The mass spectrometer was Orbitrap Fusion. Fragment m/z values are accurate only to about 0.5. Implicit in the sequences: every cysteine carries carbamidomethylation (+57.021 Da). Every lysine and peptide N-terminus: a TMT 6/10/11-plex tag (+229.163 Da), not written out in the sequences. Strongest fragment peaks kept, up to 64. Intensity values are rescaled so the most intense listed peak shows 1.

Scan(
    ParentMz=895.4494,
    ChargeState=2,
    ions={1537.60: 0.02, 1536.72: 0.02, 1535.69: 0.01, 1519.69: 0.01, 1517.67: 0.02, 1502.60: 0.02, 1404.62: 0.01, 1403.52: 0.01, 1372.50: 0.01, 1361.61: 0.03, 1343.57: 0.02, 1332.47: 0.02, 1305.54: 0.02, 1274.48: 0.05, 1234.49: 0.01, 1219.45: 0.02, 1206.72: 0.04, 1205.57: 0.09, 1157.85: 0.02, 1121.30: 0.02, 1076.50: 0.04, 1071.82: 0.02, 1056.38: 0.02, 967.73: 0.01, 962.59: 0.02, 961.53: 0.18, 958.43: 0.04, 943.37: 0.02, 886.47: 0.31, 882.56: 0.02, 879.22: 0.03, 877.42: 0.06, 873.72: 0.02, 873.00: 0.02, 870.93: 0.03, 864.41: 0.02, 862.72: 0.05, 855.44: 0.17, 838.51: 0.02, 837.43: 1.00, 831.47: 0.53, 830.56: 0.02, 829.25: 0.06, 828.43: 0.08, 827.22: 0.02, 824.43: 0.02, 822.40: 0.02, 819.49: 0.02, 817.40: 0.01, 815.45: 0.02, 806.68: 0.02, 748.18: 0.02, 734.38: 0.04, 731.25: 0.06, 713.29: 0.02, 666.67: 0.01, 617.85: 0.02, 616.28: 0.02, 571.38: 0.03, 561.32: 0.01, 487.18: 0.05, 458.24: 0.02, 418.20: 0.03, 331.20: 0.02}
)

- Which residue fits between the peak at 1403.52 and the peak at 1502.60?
  The residue mass of valine (V) is 99.07, which matches the gap of 99.08.

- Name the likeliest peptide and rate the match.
  1) TSS[Phospho]EDNLYLAVLR (secure)

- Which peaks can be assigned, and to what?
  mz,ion
458.24,y4
571.38,y5
734.38,y6
961.53,y8
1076.50,y9
1205.57,y10
331.20,b1
418.20,b2
829.25,b5
1056.38,b7
1219.45,b8
1332.47,b9
1403.52,b10
1502.60,b11
1274.48,y11-H3PO4
1361.61,y12-H3PO4
487.18,b3-H3PO4
616.28,b4-H3PO4
731.25,b5-H3PO4
958.43,b7-H3PO4
1234.49,b9-H3PO4
1305.54,b10-H3PO4
1404.62,b11-H3PO4
1517.67,b12-H3PO4
886.47,p-H2O^2+
962.59,y8 isotope
1206.72,y10 isotope

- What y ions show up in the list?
  y4, y5, y6, y8, y9 and y10.

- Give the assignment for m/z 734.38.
  m/z 734.38 is identified as y6, representing the last 6 residues (YLAVLR), charge 1+.